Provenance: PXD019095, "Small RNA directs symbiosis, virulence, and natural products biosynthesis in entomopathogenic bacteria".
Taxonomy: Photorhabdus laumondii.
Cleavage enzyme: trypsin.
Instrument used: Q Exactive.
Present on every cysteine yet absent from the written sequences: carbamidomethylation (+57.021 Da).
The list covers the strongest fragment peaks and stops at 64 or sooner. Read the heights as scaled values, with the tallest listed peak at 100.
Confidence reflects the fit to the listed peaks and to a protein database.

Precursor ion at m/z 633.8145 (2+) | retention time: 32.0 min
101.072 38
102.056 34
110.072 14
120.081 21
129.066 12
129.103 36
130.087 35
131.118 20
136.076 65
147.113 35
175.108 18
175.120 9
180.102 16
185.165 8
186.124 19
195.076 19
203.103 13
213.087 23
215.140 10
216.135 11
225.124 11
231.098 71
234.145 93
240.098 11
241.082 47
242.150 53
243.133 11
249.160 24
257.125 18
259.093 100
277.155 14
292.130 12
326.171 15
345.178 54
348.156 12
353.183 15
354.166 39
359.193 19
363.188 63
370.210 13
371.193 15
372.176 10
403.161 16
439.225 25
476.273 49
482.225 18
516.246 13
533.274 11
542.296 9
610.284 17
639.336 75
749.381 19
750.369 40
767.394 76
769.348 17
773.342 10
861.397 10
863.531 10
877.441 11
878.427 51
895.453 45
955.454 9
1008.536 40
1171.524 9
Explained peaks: 147.113 (y1), 234.145 (y2), 363.188 (y3), 476.273 (y4), 639.336 (y5), 767.394 (y6), 895.453 (y7), 1008.536 (y8), 259.093 (b2), 372.176 (b3), 129.103 (y1-H2O), 130.087 (y1-NH3), 216.135 (y2-H2O), 345.178 (y3-H2O), 749.381 (y6-H2O), 750.369 (y6-NH3), 877.441 (y7-H2O), 878.427 (y7-NH3), 439.225 (y7-H2O++), 241.082 (b2-H2O), 354.166 (b3-H2O), 482.225 (b4-H2O), 610.284 (b5-H2O), 773.342 (b6-H2O), 102.056 (a1), 231.098 (a2), 215.140 (internal EL-CO), 225.124 (internal EL-H2O), 242.150 (internal LQ), 243.133 (internal EL), 249.160 (internal YI-CO), 257.125 (internal QQ), 277.155 (internal YI), 292.130 (internal QY), 353.183 (internal ELQ-H2O), 370.210 (internal LQQ), 371.193 (internal ELQ), 533.274 (internal LQQY), 101.072 (imm Q), 136.076 (imm Y)
Leading candidate: EELQQYIESK
Estimated probability: 99%
Competing matches: -
Modified residues: none
Molecular formula: C55H87N13O21
Monoisotopic mass: 1265.6139 Da
Explained intensity: 80%
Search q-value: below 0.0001
Protein: Tail fiber assembly protein (GPY51_10760, A0A6L9JJ79)
Residues: 71-80
Protein's organism: Photorhabdus laumondii
Residues the ladder does not order: none